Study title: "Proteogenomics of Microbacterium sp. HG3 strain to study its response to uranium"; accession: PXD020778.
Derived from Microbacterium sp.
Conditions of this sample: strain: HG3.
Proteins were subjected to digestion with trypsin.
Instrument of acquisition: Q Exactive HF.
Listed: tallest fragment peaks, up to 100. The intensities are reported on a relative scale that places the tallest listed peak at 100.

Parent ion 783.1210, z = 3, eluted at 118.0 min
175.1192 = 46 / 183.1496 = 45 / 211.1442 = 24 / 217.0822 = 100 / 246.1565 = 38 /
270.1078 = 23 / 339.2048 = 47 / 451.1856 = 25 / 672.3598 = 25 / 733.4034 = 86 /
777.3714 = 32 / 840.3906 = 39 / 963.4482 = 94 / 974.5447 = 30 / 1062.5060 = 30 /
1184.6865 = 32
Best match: IDTATAVLPLPAPLQLGAMTVVR
Match probability: 60%
Measured neutral mass: 2346.341 Da
Assignments: 175.1192 = y1, 733.4034 = y7, 974.5447 = y9, 1184.6865 = y11, 672.3598 = b7, 339.2048 = internal PLQ